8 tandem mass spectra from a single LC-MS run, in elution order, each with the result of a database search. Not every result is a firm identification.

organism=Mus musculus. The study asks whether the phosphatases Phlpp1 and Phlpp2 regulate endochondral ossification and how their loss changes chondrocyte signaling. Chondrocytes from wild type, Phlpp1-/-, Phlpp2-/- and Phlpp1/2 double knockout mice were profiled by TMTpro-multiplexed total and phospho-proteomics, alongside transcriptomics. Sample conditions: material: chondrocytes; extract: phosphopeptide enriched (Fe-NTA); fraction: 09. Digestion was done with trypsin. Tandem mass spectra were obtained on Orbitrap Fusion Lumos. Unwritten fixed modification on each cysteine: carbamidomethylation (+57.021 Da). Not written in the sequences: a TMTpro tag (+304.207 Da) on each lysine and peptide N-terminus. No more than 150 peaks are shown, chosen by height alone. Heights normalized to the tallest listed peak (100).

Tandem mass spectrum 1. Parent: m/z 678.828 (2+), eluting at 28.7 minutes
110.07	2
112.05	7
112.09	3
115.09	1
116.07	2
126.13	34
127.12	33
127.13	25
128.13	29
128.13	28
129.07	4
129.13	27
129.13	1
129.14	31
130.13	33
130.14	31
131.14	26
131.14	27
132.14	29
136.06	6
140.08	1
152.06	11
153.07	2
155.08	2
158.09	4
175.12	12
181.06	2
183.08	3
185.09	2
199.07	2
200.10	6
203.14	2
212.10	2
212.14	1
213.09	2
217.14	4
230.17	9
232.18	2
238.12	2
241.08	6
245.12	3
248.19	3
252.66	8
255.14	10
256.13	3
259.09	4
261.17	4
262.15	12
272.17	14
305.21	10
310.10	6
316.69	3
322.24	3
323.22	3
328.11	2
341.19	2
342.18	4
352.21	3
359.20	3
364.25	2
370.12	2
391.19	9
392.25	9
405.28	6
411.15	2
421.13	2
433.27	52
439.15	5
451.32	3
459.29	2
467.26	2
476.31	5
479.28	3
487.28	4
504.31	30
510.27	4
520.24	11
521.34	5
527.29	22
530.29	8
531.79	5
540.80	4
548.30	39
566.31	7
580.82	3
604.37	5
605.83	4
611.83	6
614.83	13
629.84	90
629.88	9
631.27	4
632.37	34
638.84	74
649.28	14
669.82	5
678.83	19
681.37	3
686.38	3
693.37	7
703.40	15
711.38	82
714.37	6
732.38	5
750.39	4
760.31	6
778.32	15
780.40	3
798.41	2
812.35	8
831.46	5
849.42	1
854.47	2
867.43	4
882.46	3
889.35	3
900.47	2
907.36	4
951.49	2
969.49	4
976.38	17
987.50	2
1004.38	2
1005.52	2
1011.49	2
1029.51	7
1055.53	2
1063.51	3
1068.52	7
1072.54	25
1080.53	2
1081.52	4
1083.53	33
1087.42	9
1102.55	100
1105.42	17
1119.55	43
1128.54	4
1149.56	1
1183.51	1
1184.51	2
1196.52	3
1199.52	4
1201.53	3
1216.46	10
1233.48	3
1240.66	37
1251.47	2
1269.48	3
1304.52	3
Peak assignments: y1 at 175.12; y2 at 272.17; y3 at 359.20; y5 at 527.29; y7 at 711.38; b1 at 392.25; b2 at 479.28; y1-NH3 at 158.09; y2-NH3 at 255.14; y3-H2O at 341.19; y3-NH3 at 342.18; y5-NH3 at 510.27; y7-H2O at 693.37; y8-H3PO4 at 780.40; y9-H3PO4 at 867.43; b3-H3PO4 at 548.30; b5-H3PO4 at 732.38; b5-H2O at 812.35; b7-H3PO4 at 900.47; b8-H3PO4 at 987.50; a1 at 364.25; precursor-H3PO4 2+ at 629.84; precursor-H2O 2+ at 669.82; precursor 2+ at 678.83; internal-SPA-H2O at 238.12; internal-SPA at 256.13; immonium R-NH3 at 112.09; tag ion at 305.21; tag reporter at 126.13; tag reporter at 127.12; tag reporter at 127.13; tag reporter at 128.13; tag reporter at 128.13; tag reporter at 129.13; tag reporter at 129.13; tag reporter at 129.14; tag reporter at 130.13; tag reporter at 130.14; tag reporter at 131.14; tag reporter at 131.14; tag reporter at 132.14
Best match: SSS(+79.97)PSPASPR
Estimated confidence: 98%

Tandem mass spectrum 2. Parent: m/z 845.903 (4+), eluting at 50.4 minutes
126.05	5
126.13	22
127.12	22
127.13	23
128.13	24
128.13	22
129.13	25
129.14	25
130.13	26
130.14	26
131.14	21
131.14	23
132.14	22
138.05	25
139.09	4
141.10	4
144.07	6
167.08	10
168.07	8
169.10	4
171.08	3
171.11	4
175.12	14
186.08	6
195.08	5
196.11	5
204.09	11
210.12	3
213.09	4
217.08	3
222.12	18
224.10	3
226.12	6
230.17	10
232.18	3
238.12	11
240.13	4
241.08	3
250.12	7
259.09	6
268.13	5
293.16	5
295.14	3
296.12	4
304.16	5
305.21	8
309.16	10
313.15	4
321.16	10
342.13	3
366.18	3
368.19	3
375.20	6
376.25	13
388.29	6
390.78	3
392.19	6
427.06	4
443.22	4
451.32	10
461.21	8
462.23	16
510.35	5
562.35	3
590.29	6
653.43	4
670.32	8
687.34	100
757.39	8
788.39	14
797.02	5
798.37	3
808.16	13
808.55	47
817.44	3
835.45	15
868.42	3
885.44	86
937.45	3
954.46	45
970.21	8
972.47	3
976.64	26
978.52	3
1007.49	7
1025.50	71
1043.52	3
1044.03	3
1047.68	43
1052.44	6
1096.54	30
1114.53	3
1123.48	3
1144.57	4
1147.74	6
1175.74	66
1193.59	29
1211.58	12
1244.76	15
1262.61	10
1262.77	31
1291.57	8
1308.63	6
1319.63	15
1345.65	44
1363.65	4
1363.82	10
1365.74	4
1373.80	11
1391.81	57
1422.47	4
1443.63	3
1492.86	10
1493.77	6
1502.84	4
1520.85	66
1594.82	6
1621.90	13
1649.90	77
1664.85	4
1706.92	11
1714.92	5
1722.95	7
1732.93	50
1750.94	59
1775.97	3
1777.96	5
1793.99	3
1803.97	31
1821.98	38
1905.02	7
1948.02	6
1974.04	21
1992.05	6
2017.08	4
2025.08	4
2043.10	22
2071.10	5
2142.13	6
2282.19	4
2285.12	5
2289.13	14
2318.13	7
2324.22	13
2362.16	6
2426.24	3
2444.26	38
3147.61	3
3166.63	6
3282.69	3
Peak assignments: y1 at 175.12; y2 at 304.16; y3 at 375.20; y4 at 462.23; y5 at 590.29; y6 at 687.34; y7 at 788.39; y8 at 885.44; y8 2+ at 443.22; y9 at 1052.44; y10 at 1123.48; y12 at 1291.57; b1 at 376.25; b2 at 808.55; b4 at 976.64; b5 at 1047.68; b6 at 1175.74; b7 at 1262.77; b8 at 1391.81; b9 at 1520.85; b10 at 1649.90; b11 at 1750.94; b12 at 1821.98; y6-NH3 at 670.32; y8-NH3 at 868.42; y9-H3PO4 at 954.46; y10-H3PO4 at 1025.50; y11-H3PO4 at 1096.54; y12-H3PO4 at 1193.59; b7-H2O at 1244.76; b8-H2O at 1373.80; b9-H2O at 1502.84; b11-H2O at 1732.93; b12-H2O at 1803.97; b13-H2O at 1905.02; b14-H3PO4 at 1992.05; a6 at 1147.74; a8 at 1363.82; a9 at 1492.86; a10 at 1621.90; a11 at 1722.95; a12 at 1793.99; internal-PA-CO at 141.10; internal-PA at 169.10; internal-SE at 217.08; internal-PQ at 226.12; internal-PAA at 240.13; internal-EE-H2O at 241.08; internal-EE at 259.09; internal-PQS-H2O at 295.14; internal-PQS at 313.15; internal-PAAQ at 368.19; tag ion at 305.21; tag reporter at 126.13; tag reporter at 127.12; tag reporter at 127.13; tag reporter at 128.13; tag reporter at 128.13; tag reporter at 129.13; tag reporter at 129.14; tag reporter at 130.13; tag reporter at 130.14; tag reporter at 131.14; tag reporter at 131.14; tag reporter at 132.14
Best match: AKPAAQSEEETATS(+79.97)PAAS(+79.97)PTPQSAER
Estimated confidence: 90%
Alternatives: AKPAAQSEEETAT(+79.97)SPAAS(+79.97)PTPQSAER (prob. 5%)
The peaks do not settle the modification site.

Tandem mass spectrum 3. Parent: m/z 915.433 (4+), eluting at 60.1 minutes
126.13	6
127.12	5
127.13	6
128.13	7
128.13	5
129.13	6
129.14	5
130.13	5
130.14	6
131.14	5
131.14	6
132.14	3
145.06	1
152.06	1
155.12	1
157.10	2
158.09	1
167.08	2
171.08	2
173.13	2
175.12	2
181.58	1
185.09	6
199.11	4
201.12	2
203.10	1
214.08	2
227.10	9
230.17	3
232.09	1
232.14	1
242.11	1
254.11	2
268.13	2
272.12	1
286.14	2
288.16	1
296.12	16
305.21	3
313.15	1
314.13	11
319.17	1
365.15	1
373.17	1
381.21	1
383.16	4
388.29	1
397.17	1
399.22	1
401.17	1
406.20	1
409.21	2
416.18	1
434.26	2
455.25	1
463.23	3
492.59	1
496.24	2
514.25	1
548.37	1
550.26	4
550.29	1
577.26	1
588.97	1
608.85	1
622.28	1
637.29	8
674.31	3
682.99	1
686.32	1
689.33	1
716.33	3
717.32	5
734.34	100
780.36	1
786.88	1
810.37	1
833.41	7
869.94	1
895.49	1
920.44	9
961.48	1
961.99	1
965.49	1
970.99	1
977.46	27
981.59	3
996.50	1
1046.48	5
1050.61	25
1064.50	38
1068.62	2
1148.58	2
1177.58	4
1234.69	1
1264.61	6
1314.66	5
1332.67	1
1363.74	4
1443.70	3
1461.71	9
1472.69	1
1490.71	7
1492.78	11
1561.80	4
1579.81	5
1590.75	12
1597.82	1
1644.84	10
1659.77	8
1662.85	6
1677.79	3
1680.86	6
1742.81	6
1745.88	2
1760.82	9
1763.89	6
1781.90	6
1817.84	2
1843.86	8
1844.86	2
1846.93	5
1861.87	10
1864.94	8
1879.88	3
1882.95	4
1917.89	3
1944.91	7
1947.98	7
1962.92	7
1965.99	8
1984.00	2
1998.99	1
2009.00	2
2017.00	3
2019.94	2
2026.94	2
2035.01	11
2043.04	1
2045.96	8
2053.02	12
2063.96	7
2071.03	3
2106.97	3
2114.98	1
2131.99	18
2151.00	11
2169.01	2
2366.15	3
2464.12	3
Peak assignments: y1 at 175.12; y2 at 232.14; y3 at 319.17; y4 at 406.20; y5 at 463.23; y6 at 550.26; y7 at 637.29; y8 at 734.34; y9 at 833.41; y10 at 920.44; y11 at 977.46; y12 at 1064.50; y13 at 1177.58; y14 at 1264.61; y16 at 1490.71; b1 at 434.26; b3 at 981.59; b4 at 1148.58; b6 at 1332.67; b7 at 1461.71; b8 at 1590.75; b9 at 1677.79; b11 at 1879.88; b14 at 2169.01; b29 2+ at 1742.81; y1-NH3 at 158.09; y8-H2O at 716.33; y8-NH3 at 717.32; y12-H2O at 1046.48; y16-H2O at 1472.69; y17-H2O 2+ at 780.36; b4-H3PO4 at 1050.61; b6-H3PO4 at 1234.69; b6-H2O at 1314.66; b7-H3PO4 at 1363.74; b7-H2O at 1443.70; b8-H3PO4 at 1492.78; b8-H2O 2+ at 786.88; b9-H3PO4 at 1579.81; b9-H2O at 1659.77; b10-H3PO4 at 1680.86; b10-H2O at 1760.82; b11-H3PO4 at 1781.90; b11-H2O at 1861.87; b12-H3PO4 at 1882.95; b12-H2O at 1962.92; b13-H3PO4 at 1984.00; b13-H2O at 2063.96; b14-H3PO4 at 2071.03; b14-H2O at 2151.00; b17-H2O at 2464.12; internal-SG at 145.06; internal-PS-CO at 157.10; internal-PS-H2O at 167.08; internal-SI-CO at 173.13; internal-PS at 185.09; internal-PE-CO at 199.11; internal-SI at 201.12; internal-TT at 203.10; internal-SGS-H2O at 214.08; internal-PE at 227.10; internal-SGS at 232.09; internal-PSS-H2O at 254.11; internal-TSP-H2O at 268.13; internal-PSS at 272.12; internal-TSP at 286.14; internal-SIS at 288.16; internal-PSE-H2O at 296.12; internal-PSE at 314.13; internal-SPES at 401.17; internal-PSSGS at 416.18; internal-PESIS at 514.25; tag ion at 305.21; tag reporter at 126.13; tag reporter at 127.12; tag reporter at 127.13; tag reporter at 128.13; tag reporter at 128.13; tag reporter at 129.13; tag reporter at 129.14; tag reporter at 130.13; tag reporter at 130.14; tag reporter at 131.14; tag reporter at 131.14; tag reporter at 132.14
Best match: EDKS(+79.97)PSEESTTTTSPESISGSVPSSGSSGR
Estimated confidence: 95%

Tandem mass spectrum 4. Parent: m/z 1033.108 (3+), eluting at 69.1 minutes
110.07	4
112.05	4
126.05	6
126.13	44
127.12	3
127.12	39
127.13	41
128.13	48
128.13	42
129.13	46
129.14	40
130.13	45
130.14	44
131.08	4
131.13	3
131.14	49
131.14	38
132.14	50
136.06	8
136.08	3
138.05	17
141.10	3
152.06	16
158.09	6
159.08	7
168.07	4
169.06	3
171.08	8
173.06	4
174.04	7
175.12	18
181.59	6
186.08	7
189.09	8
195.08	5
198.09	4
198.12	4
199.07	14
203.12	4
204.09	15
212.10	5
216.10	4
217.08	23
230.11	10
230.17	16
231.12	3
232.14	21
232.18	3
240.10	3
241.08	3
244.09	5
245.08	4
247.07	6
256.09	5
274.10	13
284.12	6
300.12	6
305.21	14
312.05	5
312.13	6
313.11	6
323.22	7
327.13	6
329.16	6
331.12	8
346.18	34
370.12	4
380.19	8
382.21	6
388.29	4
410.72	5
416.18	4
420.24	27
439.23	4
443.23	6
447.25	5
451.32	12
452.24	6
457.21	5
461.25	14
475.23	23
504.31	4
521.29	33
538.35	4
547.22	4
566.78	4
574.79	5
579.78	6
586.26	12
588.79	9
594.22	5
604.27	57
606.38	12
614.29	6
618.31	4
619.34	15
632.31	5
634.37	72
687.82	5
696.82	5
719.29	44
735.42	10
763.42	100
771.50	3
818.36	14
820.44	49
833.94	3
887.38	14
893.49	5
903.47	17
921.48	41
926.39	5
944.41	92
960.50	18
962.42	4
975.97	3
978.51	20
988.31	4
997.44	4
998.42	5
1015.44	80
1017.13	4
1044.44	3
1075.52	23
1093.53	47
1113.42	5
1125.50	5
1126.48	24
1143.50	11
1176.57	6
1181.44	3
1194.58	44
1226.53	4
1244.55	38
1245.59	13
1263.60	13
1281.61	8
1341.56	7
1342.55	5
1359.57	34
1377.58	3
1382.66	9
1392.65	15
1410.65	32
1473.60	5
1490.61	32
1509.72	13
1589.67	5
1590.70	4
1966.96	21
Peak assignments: y1 at 175.12; y2 at 232.14; y3 at 346.18; y4 at 475.23; y5 at 604.27; y6 at 719.29; y7 at 818.36; y10 at 1113.42; b1 at 420.24; b2 at 521.29; b3 at 634.37; b4 at 763.42; b5 at 820.44; b6 at 921.48; b7 at 978.51; b8 at 1093.53; b9 at 1194.58; b10 at 1281.61; b11 at 1410.65; b12 at 1509.72; y1-NH3 at 158.09; y3-NH3 at 329.16; y4-H2O at 457.21; y5-H2O at 586.26; y8-H3PO4 at 887.38; y9-H3PO4 at 944.41; y10-H3PO4 at 1015.44; y11-H3PO4 at 1143.50; y12-H3PO4 at 1244.55; y13-H3PO4 at 1359.57; y14-H3PO4 at 1490.61; y15-H3PO4 at 1589.67; b6-H2O at 903.47; b7-H2O at 960.50; b8-H2O at 1075.52; b9-H2O at 1176.57; b10-H2O at 1263.60; b11-H2O at 1392.65; a3 at 606.38; a4 at 735.42; a6 at 893.49; a11 at 1382.66; internal-GT-CO at 131.08; internal-GT at 159.08; internal-TS-H2O at 171.08; internal-GD at 173.06; internal-TS at 189.09; internal-GTG-H2O at 198.09; internal-DT-H2O at 199.07; internal-VM-CO at 203.12; internal-TQ-H2O at 212.10; internal-GTG at 216.10; internal-DT at 217.08; internal-TQ at 230.11; internal-VM at 231.12; internal-EN at 244.09; internal-DE at 245.08; internal-MD at 247.07; internal-TGD-H2O at 256.09; internal-TGD at 274.10; internal-GTGD at 331.12; internal-DTQA at 416.18; tag ion at 305.21; tag reporter at 126.13; tag reporter at 127.12; tag reporter at 127.12; tag reporter at 127.13; tag reporter at 128.13; tag reporter at 128.13; tag reporter at 129.13; tag reporter at 129.14; tag reporter at 130.13; tag reporter at 130.14; tag reporter at 131.13; tag reporter at 131.14; tag reporter at 131.14; tag reporter at 132.14
Best match: DTLEGTGDTSEVMDTQAGS(+79.97)VDEENGR
Estimated confidence: 99%

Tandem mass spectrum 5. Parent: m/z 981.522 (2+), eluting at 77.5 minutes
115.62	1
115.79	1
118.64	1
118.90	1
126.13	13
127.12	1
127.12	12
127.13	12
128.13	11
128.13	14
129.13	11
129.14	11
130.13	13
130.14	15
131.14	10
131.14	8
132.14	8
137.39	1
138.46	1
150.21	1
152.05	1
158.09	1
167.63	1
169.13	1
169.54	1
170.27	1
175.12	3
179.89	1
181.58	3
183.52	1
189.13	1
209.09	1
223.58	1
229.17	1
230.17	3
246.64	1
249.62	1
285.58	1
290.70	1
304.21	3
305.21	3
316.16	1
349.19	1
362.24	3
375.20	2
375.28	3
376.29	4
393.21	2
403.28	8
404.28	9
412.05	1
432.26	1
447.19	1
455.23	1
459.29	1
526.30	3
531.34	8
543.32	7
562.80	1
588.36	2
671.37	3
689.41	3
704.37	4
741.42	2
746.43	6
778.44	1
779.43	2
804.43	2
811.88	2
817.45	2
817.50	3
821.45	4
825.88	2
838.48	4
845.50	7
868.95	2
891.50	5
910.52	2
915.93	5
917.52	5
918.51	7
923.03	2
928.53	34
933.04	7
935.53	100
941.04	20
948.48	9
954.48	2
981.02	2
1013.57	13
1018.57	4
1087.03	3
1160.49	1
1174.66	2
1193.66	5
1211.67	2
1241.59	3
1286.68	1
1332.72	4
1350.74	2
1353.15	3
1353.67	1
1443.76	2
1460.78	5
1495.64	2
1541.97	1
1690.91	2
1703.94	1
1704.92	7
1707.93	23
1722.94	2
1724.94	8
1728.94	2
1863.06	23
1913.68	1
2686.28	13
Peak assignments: y1 at 175.12; y5 at 543.32; y7 at 741.42; y8 at 838.48; y9 at 935.53; b1 at 404.28; y1-NH3 at 158.09; y3-NH3 at 316.16; y5-NH3 at 526.30; y8-NH3 at 821.45; y9-H2O at 917.52; y9-NH3 at 918.51; y10-H3PO4 at 1018.57; y12-H3PO4 at 1174.66; y14-H3PO4 at 1332.72; y15-H3PO4 at 1460.78; a1 at 376.29; internal-PPPT at 393.21; tag ion at 305.21; tag reporter at 126.13; tag reporter at 127.12; tag reporter at 127.12; tag reporter at 127.13; tag reporter at 128.13; tag reporter at 128.13; tag reporter at 129.13; tag reporter at 129.14; tag reporter at 130.13; tag reporter at 130.14; tag reporter at 131.14; tag reporter at 131.14; tag reporter at 132.14
Best match: VQGTGVT(+79.97)PPPTPLGTR
Estimated confidence: 99%

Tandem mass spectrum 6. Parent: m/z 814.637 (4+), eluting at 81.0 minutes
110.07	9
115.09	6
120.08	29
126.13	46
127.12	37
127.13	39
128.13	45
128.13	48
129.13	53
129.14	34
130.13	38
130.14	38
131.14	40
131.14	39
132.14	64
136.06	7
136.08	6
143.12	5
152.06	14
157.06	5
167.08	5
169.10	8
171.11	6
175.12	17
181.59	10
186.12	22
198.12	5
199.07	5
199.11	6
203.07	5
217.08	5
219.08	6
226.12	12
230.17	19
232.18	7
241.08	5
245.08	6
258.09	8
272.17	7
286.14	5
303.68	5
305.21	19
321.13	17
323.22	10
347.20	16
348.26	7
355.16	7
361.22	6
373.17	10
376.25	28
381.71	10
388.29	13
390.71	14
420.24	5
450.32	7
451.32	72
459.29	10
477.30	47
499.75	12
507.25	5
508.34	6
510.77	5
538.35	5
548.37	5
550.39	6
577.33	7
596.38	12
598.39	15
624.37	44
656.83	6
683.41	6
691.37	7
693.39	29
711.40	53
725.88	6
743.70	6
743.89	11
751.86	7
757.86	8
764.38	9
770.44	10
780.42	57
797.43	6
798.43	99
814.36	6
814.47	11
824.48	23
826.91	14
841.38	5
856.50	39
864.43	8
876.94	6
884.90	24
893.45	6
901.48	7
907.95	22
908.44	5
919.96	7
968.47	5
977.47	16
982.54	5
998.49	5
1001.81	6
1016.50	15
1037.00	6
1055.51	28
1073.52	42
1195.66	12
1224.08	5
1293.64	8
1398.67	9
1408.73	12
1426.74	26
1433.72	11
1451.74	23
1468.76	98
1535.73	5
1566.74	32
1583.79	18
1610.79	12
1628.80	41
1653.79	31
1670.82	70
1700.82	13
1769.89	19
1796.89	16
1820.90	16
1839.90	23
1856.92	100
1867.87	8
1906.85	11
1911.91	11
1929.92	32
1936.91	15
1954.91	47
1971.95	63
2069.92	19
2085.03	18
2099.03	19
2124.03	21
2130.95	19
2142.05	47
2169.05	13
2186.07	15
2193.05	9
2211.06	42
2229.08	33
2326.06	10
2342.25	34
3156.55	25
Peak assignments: y1 at 175.12; y3 at 361.22; y7 at 856.50; y11 at 1293.64; y14 at 1566.74; y15 2+ at 841.38; y16 2+ at 884.90; y17 at 1867.87; y19 at 2069.92; b1 at 376.25; b2 at 477.30; b3 at 624.37; b4 at 711.40; b5 at 798.43; b7 at 1016.50; b8 at 1073.52; y7-NH3 2+ at 420.24; y9-H3PO4 at 982.54; y11-H3PO4 at 1195.66; y13-H3PO4 2+ at 691.37; y14-H3PO4 at 1468.76; y15-H3PO4 at 1583.79; y16-H3PO4 at 1670.82; y17-H3PO4 at 1769.89; y18-H3PO4 at 1856.92; y19-H3PO4 at 1971.95; y20-H3PO4 at 2085.03; y21-H3PO4 at 2142.05; y22-H3PO4 at 2229.08; y24-H3PO4 2+ at 1224.08; b2-H2O at 459.29; b4-H2O at 693.39; b5-H2O at 780.42; b7-H2O at 998.49; b8-H2O at 1055.51; a1 at 348.26; a3 at 596.38; a4 at 683.41; a5 at 770.44; internal-GL-CO at 143.12; internal-GL at 171.11; internal-DS at 203.07; internal-SM at 219.08; internal-GLD at 286.14; internal-SGLD at 373.17; immonium F at 120.08; tag ion at 305.21; tag reporter at 126.13; tag reporter at 127.12; tag reporter at 127.13; tag reporter at 128.13; tag reporter at 128.13; tag reporter at 129.13; tag reporter at 129.14; tag reporter at 130.13; tag reporter at 130.14; tag reporter at 131.14; tag reporter at 131.14; tag reporter at 132.14
Best match: ATFSSMSGLDSVSDSGEGRGS(+79.97)PLREVSR
Estimated confidence: 99%

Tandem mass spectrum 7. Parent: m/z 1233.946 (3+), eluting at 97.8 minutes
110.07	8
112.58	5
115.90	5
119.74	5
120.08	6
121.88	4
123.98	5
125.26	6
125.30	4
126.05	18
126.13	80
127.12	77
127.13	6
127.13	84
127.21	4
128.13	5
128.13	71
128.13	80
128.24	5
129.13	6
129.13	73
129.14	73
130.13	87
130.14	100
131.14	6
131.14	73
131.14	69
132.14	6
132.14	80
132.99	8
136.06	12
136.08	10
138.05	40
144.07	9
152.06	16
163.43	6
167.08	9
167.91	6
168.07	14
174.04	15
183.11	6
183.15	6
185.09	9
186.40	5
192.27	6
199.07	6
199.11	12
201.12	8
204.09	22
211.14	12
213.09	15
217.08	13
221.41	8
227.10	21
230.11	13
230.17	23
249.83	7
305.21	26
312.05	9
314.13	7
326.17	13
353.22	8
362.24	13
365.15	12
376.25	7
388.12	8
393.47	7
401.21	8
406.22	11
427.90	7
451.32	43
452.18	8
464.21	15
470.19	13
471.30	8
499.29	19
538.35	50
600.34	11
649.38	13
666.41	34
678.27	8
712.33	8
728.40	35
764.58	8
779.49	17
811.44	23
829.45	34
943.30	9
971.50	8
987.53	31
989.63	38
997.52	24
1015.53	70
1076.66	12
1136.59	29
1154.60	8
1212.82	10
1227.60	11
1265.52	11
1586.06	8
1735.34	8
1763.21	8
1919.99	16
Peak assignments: y1 at 451.32; y2 at 538.35; y3 at 666.41; y4 at 779.49; y6 at 989.63; y7 at 1076.66; b1 at 362.24; b2 at 499.29; b3 at 600.34; b4 at 728.40; b5 at 829.45; b6 at 1015.53; b8 at 1227.60; y3-NH3 at 649.38; b5-H2O at 811.44; b5-H2O 2+ at 406.22; b6-H2O at 997.52; a2 at 471.30; a6 at 987.53; internal-SP-H2O at 167.08; internal-PL-CO at 183.15; internal-SP at 185.09; internal-DT-H2O at 199.07; internal-PE-CO at 199.11; internal-PL at 211.14; internal-PD at 213.09; internal-DT at 217.08; internal-PE at 227.10; internal-TQ at 230.11; internal-PDT at 314.13; internal-PEV at 326.17; immonium H at 110.07; tag ion at 305.21; tag reporter at 126.13; tag reporter at 127.12; tag reporter at 127.13; tag reporter at 127.13; tag reporter at 128.13; tag reporter at 128.13; tag reporter at 128.13; tag reporter at 129.13; tag reporter at 129.13; tag reporter at 129.14; tag reporter at 130.13; tag reporter at 130.14; tag reporter at 131.14; tag reporter at 131.14; tag reporter at 131.14; tag reporter at 132.14; tag reporter at 132.14
Best match: GHTQTWPDTSS(+79.97)PEVMQTQVESPLLQSK
Estimated confidence: 60%
Alternatives: GHTQTWPDTS(+79.97)SPEVMQTQVESPLLQSK (prob. 15%); GHTQTWPDTSSPEVMQT(+79.97)QVESPLLQSK (prob. 10%); GHTQTWPDTSSPEVMQTQVES(+79.97)PLLQSK (prob. 5%)
The peaks do not settle the modification site.

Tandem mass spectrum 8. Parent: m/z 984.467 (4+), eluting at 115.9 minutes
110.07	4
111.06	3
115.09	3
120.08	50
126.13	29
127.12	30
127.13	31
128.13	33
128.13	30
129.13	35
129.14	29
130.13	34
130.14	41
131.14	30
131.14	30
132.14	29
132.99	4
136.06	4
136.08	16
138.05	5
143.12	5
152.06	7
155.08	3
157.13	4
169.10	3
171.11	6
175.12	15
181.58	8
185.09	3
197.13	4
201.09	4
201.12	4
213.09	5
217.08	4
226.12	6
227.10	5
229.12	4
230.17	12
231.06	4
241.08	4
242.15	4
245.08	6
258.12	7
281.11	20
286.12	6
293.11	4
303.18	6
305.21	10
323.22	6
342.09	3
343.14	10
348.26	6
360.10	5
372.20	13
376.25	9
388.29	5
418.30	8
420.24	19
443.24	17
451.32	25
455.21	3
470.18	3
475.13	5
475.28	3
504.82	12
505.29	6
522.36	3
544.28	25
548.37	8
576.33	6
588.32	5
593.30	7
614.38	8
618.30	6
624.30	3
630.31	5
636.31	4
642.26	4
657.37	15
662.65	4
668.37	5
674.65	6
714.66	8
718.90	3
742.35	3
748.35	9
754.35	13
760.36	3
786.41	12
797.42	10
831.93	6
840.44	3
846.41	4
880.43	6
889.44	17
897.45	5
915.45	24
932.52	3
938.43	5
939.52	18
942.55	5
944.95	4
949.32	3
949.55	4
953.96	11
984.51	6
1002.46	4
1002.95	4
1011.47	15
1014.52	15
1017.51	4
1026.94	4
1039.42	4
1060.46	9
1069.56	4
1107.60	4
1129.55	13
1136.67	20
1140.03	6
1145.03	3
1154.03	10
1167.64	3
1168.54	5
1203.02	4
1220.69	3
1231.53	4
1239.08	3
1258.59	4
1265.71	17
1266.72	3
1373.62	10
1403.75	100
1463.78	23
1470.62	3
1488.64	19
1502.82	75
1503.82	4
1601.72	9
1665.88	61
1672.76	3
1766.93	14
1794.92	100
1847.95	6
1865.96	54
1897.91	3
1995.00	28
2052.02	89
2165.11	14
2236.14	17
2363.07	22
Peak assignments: y1 at 175.12; y2 at 303.18; y3 at 470.18; y5 at 642.26; b1 at 420.24; b5 at 949.55; b5 2+ at 475.28; b7 2+ at 588.32; b9 at 1403.75; b10 at 1502.82; b11 at 1665.88; b12 at 1794.92; b13 at 1865.96; b14 at 1995.00; b15 at 2052.02; b16 at 2165.11; b17 at 2236.14; y3-H3PO4 at 372.20; y4-H3PO4 at 443.24; y5-H3PO4 at 544.28; y6-H3PO4 at 657.37; y7-H3PO4 at 786.41; y8-H3PO4 at 915.45; y9-H3PO4 at 1014.52; y10-H3PO4 at 1129.55; y11-H3PO4 at 1258.59; y12-H3PO4 at 1373.62; y13-H3PO4 at 1488.64; y14-H3PO4 at 1601.72; y15-H3PO4 at 1672.76; y18-NH3 2+ at 1026.94; b5-NH3 at 932.52; b13-H2O at 1847.95; b15-H2O 2+ at 1017.51; a12 at 1766.93; internal-GL-CO at 143.12; internal-GL at 171.11; internal-EA at 201.09; internal-LD-CO at 201.12; internal-DE-CO at 217.08; internal-PE at 227.10; internal-LD at 229.12; internal-DD at 231.06; internal-GLA at 242.15; internal-DE at 245.08; internal-YE at 293.11; internal-DDE-H2O at 342.09; internal-DDE at 360.10; internal-PELD at 455.21; internal-DDED at 475.13; immonium Y at 136.08; tag ion at 305.21; tag reporter at 126.13; tag reporter at 127.12; tag reporter at 127.13; tag reporter at 128.13; tag reporter at 128.13; tag reporter at 129.13; tag reporter at 129.14; tag reporter at 130.13; tag reporter at 130.14; tag reporter at 131.14; tag reporter at 131.14; tag reporter at 132.14; b10 isotope at 1503.82
Best match: DYRPIPELDVYEAEGLALDDEDVEELTAS(+79.97)QR
Estimated confidence: 99%